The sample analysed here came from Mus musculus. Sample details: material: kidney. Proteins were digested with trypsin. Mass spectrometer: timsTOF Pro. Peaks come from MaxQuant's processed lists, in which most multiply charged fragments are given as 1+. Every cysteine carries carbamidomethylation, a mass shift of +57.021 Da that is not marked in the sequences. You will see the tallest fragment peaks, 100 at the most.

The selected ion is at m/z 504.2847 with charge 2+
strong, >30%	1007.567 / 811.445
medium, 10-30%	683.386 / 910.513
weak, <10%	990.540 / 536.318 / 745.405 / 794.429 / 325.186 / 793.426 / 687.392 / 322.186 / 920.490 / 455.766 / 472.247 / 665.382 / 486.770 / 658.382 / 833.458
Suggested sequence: PVQFK(+86.04)FR
Match confidence: fairly confident
Close rivals: nothing close
Mods: hydroxyisobutyrylation on K5
Formula: C49H74N12O11
Theoretical neutral mass: 1006.5600 Da
Share of listed intensity explained: 90%
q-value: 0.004
Peptide ends: one end was not made by the enzyme
Assignments: y2 (322.186) | b3 (325.186) | y3 (536.318) | y4 (683.386) | y5 (811.445) | b6 (833.458) | y6 (910.513) | precursor (1007.567)